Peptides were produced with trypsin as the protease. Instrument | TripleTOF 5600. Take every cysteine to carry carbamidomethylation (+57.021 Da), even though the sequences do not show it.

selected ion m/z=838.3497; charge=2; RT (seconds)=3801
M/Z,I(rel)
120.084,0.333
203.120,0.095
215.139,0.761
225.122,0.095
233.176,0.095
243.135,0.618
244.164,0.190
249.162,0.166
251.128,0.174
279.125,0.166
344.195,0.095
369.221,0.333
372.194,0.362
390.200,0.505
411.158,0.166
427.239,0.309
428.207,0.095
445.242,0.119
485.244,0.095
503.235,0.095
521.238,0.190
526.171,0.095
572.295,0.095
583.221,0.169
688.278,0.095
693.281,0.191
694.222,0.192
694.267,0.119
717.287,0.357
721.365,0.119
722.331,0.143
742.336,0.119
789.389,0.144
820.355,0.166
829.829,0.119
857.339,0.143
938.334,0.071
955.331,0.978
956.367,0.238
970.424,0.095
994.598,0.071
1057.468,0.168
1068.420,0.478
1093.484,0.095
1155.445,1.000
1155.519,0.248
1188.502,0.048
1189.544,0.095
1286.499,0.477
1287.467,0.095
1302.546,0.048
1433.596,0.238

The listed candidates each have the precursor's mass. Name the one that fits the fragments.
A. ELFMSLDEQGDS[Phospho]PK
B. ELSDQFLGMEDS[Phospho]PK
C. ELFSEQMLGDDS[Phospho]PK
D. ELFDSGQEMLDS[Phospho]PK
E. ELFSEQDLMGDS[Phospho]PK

It's A: ELFMSLDEQGDS[Phospho]PK.

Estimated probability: 99%
Annotated peaks:
- 1155.445: y10
- 955.331: y8
- 215.139: a2
- 243.135: b2
- 390.200: b3
- 1068.420: y9
- 1286.499: y11
- 372.194: b3-H2O
- 717.287: y12++
- 244.164: y2
- 521.238: b4
- 583.221: y5
- 1057.468: y10-H3PO4
- 411.158: y3
- 721.365: b6
- 742.336: y7-H3PO4
- 829.829: prec-NH3++
- 225.122: b2-H2O
- 428.207: y4-H3PO4
- 485.244: y5-H3PO4
- 503.235: b4-H2O
- 1093.484: b9
- 1188.502: y11-H3PO4